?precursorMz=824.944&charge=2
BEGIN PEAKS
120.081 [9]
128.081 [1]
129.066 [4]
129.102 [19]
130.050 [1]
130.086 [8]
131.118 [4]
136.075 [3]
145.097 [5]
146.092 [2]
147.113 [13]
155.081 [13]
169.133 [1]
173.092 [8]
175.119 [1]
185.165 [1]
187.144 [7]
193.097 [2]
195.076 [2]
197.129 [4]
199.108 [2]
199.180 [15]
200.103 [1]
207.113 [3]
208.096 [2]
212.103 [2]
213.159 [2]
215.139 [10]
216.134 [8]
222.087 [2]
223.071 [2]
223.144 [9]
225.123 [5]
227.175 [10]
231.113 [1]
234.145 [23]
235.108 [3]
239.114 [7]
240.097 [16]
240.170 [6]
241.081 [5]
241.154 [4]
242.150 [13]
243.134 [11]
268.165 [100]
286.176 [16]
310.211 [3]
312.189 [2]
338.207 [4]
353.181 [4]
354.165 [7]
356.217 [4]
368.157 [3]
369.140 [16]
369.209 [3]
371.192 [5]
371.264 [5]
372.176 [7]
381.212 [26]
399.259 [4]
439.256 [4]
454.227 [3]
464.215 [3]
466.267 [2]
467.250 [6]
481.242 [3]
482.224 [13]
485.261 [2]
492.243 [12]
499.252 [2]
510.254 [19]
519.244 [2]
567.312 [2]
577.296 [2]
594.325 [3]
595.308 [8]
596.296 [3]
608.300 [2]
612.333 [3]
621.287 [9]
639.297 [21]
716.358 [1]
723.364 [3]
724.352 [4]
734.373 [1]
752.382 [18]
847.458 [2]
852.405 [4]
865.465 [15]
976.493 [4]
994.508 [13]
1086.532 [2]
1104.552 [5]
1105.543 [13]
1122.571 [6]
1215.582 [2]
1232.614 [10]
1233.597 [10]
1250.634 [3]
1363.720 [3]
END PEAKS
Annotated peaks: 147.113 = y1, 234.145 = y2, 381.212 = y3, 510.254 = y4, 639.297 = y5, 752.382 = y6, 865.465 = y7, 994.508 = y8, 1122.571 = y9, 1250.634 = y10, 1363.720 = y11, 173.092 = b2, 286.176 = b3, 399.259 = b4, 129.102 = y1-H2O, 130.086 = y1-NH3, 216.134 = y2-H2O, 492.243 = y4-H2O, 621.287 = y5-H2O, 734.373 = y6-H2O, 847.458 = y7-H2O, 976.493 = y8-H2O, 1104.552 = y9-H2O, 1105.543 = y9-NH3, 1232.614 = y10-H2O, 1233.597 = y10-NH3, 155.081 = b2-H2O, 268.165 = b3-H2O, 145.097 = a2, 371.264 = a4, 187.144 = TL-CO internal, 197.129 = TL-H2O internal, 199.180 = LL-CO internal, 207.113 = FS-CO internal, 215.139 = TL internal, 225.123 = EL-H2O internal, 227.175 = LL internal, 235.108 = FS internal, 242.150 = LQ internal, 243.134 = EL internal, 338.207 = ELL-H2O internal, 353.181 = QEL-H2O internal, 354.165 = LEE-H2O internal, 356.217 = ELL internal, 371.192 = QEL internal, 372.176 = LEE internal, 485.261 = ELLE internal, 499.252 = LQQE internal, 519.244 = LEEF internal, 120.081 = imm. F
What it could be:
1. ATLLQQELLEEFSK (near certain)
Mods: none
Elemental formula: C74H121N17O25
Intensity explained: 74%
Backbone bonds with an ion: 12 of 13
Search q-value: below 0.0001
Source protein: Farnesyl diphosphate synthase (BG04_1373, A0A0B6AJ33)
Protein positions: 201-214
Residues whose order the peaks leave open: A1-T2

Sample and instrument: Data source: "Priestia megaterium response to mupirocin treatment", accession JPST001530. The sample under study is from Priestia megaterium NBRC 15308 = ATCC 14581. Experimental condition: strain: NBRC 15308 (ATCC 14581). Digest: trypsin. The mass spectrometer was Q Exactive.